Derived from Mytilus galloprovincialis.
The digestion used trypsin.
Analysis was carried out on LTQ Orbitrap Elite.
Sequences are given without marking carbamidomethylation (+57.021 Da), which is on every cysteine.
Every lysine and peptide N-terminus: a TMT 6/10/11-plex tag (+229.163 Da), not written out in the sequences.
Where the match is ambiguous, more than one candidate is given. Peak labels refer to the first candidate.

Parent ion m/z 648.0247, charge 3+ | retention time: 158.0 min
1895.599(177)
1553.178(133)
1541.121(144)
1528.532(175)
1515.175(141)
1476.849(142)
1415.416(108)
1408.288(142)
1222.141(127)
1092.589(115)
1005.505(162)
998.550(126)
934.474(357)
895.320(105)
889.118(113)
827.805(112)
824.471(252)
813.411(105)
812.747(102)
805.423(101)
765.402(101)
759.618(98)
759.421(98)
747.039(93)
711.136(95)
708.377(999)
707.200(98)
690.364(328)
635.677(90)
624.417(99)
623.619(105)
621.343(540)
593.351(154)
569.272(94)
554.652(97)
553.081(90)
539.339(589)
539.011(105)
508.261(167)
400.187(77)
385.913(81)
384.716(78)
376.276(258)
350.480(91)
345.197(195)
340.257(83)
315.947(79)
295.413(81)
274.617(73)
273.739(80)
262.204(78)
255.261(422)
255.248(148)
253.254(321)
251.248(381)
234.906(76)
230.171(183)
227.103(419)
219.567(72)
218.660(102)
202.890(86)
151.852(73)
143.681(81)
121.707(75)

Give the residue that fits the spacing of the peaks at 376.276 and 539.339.
The two peaks differ by 163.063; this matches tyrosine (Y), residue mass 163.063.

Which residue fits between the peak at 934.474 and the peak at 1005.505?
Observed difference: 71.031. Matching residue: alanine (A). Residue mass: 71.037.

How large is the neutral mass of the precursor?
That works out to 1941.052 Da: (m/z − 1.00728) × 3.

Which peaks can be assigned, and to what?
y1: 376.276
y2: 539.339
y5: 824.471
b1: 345.197
b2: 508.261
b3: 621.343
b4: 708.377
b5: 805.423
b6: 934.474
b7: 1005.505
b4-H2O: 690.364
a3: 593.351
cleaved tag: 230.171

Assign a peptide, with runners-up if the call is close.
DYLSPEALGDLYK (very high, 99%)

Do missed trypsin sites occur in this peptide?
None present.

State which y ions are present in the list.
y1, y2 and y5.

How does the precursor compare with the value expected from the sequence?
The calculated m/z is 648.0240, so the error is +1.1 ppm.

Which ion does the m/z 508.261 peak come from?
The annotation at m/z 508.261 is b2, which stands for the first 2 residues (DY), charge 1+.